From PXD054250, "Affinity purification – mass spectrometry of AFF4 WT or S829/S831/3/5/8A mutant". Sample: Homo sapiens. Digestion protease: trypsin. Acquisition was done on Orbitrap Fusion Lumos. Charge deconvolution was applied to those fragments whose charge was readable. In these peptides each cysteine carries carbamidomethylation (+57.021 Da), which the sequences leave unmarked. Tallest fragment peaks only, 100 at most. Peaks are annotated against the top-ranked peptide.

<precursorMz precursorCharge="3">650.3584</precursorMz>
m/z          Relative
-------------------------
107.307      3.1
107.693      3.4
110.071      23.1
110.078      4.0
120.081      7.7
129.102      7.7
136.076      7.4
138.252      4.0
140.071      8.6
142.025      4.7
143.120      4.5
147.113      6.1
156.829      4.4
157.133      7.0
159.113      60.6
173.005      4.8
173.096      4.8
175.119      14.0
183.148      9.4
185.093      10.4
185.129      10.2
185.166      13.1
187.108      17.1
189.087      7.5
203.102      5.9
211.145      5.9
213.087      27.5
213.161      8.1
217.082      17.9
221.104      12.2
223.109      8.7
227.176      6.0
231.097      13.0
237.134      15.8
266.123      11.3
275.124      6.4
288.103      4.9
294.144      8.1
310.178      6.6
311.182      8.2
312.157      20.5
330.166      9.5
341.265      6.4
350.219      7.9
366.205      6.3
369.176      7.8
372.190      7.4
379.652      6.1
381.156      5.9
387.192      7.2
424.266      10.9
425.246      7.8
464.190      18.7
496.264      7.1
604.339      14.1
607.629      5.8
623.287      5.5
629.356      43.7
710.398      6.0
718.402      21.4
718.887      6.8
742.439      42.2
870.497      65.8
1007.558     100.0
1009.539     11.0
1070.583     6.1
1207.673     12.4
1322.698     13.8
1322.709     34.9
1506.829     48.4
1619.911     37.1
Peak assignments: 175.119 (y(1)) | 629.356 (y(5)) | 742.439 (y(6)) | 870.497 (y(7)) | 1007.558 (y(8)) | 1207.673 (y(10)) | 604.339 (y(10)(2+)) | 1322.698 (y(11)) | 718.402 (y(12)(2+)) | 1506.829 (y(13)) | 1619.911 (y(14)) | 231.097 (b(2)) | 330.166 (b(3)) | 213.087 (b(2)-18) | 312.157 (b(3)-18) | 425.246 (b(4)-18) | 203.102 (a(2)) | 157.133 (int. LA-28) | 185.129 (int. LA) | 185.166 (int. VL-28) | 213.161 (int. VL) | 266.123 (int. HQ) | 110.071 (Imm-H) | 120.081 (Imm-F)
Rank 1: ETVLAIDSIHQLGFIHR
Match confidence: 99%
Close rivals: none close
Modified residues: none
Formula: C88H141N25O25
Calculated mass: 1948.0530 Da
Error: +0.2 ppm
Matched intensity: 57%
Cleavages seen: 11 of 16
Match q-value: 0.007
From protein: Serine/threonine-protein kinase 38 (STK38, Q15208)
Precursor neutral mass: 1948.053 Da
Cleavage: one end was not made by the enzyme
Order taken from the database: E1-T2, S8-I9, G13-H16